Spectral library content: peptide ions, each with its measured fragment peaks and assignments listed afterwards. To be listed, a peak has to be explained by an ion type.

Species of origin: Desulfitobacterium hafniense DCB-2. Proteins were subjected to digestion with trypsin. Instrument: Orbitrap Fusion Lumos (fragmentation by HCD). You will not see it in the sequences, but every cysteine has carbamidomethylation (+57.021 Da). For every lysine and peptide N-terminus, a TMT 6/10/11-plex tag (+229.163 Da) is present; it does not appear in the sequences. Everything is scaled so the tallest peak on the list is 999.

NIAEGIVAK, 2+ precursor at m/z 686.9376
230.172 [999] cleaved tag
258.110 [49] int(AEG)
316.221 [207] a1
344.216 [818] b1
371.195 [69] int(IAEG)
376.279 [419] y1
429.306 [354] a2
447.316 [477] y2
457.301 [446] b2
500.343 [50] a3
528.338 [342] b3
546.386 [361] y3
629.387 [85] a4
657.382 [346] b4
659.470 [87] y4
677.931 [44] p-H2O++
678.425 [88] p-NH3++
714.404 [618] b5
716.492 [346] y5
799.493 [206] a6
827.488 [433] b6
845.536 [249] y6
898.562 [45] y7-H2O
916.573 [363] y7
926.557 [342] b7
997.595 [129] b8
1029.657 [131] y8
Probability: 0.99